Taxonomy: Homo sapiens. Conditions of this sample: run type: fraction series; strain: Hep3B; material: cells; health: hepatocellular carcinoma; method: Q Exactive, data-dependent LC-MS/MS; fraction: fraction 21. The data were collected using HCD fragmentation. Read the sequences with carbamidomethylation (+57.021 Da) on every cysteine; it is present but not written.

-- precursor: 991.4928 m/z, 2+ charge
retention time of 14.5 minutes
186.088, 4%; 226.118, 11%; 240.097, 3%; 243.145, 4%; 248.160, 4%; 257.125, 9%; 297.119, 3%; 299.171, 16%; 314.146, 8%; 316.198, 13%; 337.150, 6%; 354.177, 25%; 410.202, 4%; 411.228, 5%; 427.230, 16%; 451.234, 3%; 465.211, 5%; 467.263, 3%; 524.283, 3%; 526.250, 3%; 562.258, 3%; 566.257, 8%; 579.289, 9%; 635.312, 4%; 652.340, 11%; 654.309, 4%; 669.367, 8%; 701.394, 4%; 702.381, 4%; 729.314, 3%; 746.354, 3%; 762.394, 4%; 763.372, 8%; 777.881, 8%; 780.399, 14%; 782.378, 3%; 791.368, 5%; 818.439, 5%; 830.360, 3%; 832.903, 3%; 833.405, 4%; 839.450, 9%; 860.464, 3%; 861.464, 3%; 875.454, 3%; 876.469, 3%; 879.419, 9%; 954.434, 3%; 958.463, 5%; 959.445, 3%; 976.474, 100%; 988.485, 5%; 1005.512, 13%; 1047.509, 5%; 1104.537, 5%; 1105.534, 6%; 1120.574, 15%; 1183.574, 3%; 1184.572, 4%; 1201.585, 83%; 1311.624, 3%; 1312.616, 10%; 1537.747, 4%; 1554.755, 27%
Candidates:
* IGQQPQQPGAPPQQDYTK picked at isotope +1, probability 0.90
Mods: none | Chemical formula: C86H133N25O29 | Protein match: Far upstream element-binding protein 2 (KHSRP, Q92945) | Protein positions: 629-646 | Taxon: Homo sapiens | Measured neutral mass: 1980.971 Da (M+1 peak)
Annotation: {"internal GQ": 186.09, "internal QP": 226.12, "y_2": 248.16, "internal QQ": 257.13, "b_3": 299.17, "internal GQQ": 314.15, "internal QQP": 354.18, "b_4-NH3": 410.20, "y_3": 411.23, "b_4": 427.23, "b_5": 524.28, "y_4": 526.25, "internal PPQQD": 566.26, "internal PQQPGA": 579.29, "b_6-NH3": 635.31, "b_6": 652.34, "y_5": 654.31, "b_7-H2O": 762.39, "b_7-NH3": 763.37, "y_14(2+)": 777.88, "b_7": 780.40, "y_15-H2O(2+)": 832.90, "y_15-NH3(2+)": 833.41, "y_7": 879.42, "y_8-H2O": 958.46, "y_8-NH3": 959.45, "y_8": 976.47, "b_10-NH3": 988.49, "b_10": 1005.51, "y_9": 1047.51, "y_10": 1104.54, "y_10+i": 1105.53, "y_11-H2O": 1183.57, "y_11-H2O+i": 1184.57, "y_11": 1201.59, "y_12-H2O": 1311.62, "y_12-NH3": 1312.62, "y_14": 1554.76}